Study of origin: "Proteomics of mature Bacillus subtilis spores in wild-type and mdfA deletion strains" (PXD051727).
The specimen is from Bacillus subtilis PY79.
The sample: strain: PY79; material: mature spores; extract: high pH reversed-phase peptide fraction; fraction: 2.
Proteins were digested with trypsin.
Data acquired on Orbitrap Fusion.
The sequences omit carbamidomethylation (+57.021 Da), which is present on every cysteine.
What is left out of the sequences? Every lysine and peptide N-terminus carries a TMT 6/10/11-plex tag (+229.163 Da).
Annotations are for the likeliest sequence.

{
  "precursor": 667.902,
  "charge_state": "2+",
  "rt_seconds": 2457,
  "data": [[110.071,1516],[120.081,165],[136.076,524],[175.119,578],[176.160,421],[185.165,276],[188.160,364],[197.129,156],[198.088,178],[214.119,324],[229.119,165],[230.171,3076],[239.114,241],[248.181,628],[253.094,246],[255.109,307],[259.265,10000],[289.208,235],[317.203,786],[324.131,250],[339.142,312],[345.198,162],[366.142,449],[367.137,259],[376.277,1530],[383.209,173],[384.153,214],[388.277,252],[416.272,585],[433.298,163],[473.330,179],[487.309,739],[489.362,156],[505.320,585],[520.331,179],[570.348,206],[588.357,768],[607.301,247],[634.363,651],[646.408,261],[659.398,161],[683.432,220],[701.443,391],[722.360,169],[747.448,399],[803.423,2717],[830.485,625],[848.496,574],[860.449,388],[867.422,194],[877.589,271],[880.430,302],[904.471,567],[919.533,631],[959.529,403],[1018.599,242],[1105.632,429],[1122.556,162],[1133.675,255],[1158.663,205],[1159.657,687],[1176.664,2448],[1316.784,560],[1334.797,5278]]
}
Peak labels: 376.28: y(1) | 505.32: y(2) | 634.36: y(3) | 747.45: y(4) | 848.50: y(5) | 919.53: y(6) | 1018.60: y(7) | 317.20: b(1) | 416.27: b(2) | 487.31: b(3) | 588.36: b(4) | 701.44: b(5) | 830.49: b(6) | 959.53: b(7) | 570.35: b(4)-H2O | 683.43: b(5)-H2O | 289.21: a(1) | 388.28: a(2) | 1334.80: precursor | 230.17: intact tag
Ranked matches: {"SVATIEEK": "99%"}
Modifications: only the fixed ones; Elemental formula: C53[13C]8H105N11[15N]2O19; Matched intensity: 39%; Cleavages seen: 7 of 7; Source protein: Transcription-repair-coupling factor (mfd, P37474); Position in protein: 1051-1058; Species: Bacillus subtilis; Precursor neutral mass: 1333.789 Da; Order not shown by the fragments: none